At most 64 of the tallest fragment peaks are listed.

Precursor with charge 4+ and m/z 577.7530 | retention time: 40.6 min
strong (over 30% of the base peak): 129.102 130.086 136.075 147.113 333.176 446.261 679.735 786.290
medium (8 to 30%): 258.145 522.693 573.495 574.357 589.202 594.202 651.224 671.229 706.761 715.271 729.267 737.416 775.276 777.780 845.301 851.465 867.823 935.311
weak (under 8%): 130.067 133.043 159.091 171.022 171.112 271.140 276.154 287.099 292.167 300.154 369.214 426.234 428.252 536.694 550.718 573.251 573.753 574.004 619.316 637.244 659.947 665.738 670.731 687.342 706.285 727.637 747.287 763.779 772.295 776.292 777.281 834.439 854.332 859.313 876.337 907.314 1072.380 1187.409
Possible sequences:
* C(pyrocam)DSSRWC(cam)HDNGVNYKIGEK, probability 70%
Neutral mass: 2306.983 Da
Marked peaks: 129.102 is y1-H2O, 130.067 is y2-NH3^2, 130.086 is y1-NH3, 133.043 is immonium C(cam), 136.075 is immonium Y, 147.113 is y1, 159.091 is immonium W, 171.112 is int IG, 258.145 is y2-H2O, 271.140 is int NGV, 276.154 is y2, 287.099 is int DNG, 292.167 is int YK, 300.154 is int IGE, 333.176 is y3, 369.214 is y6^2, 426.234 is y7^2, 428.252 is y4-H2O, 446.261 is y4, 536.694 is b8^2, 573.251 is parent-H2O^4, 573.495 is parent-NH3^4, 574.357 is y5, 589.202 is b5, 594.202 is b9^2, 651.224 is b10^2, 670.731 is b11-H2O^2, 671.229 is b11-NH3^2, 679.735 is b11^2, 687.342 is y12^2, 729.267 is b12^2, 737.416 is y6, 747.287 is a6, 775.276 is b6, 777.281 is b13-H2O^2, 777.780 is b13-NH3^2, 786.290 is b13^2, 834.439 is y7-NH3, 851.465 is y7, 859.313 is b14-NH3^2, 867.823 is b14^2, 907.314 is a7, 935.311 is b7, 1072.380 is b8, 1187.409 is b9

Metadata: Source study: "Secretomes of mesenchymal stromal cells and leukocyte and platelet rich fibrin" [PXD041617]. Sample organism: Homo sapiens. The study compares the secreted proteome of human bone marrow mesenchymal stromal cells with that of leukocyte- and platelet-rich fibrin, an established growth-factor therapy, in the context of wound healing and regeneration. Conditioned media from three donors per group were analysed by label-free quantitative proteomics, with an additional pooled sample per group. Recorded for this sample: material: L-PRF conditioned medium; extract: conditioned medium, 3 kDa ultrafiltration. Digest: trypsin. Mass spectrometer: LTQ Orbitrap Elite. Fragmentation method: HCD.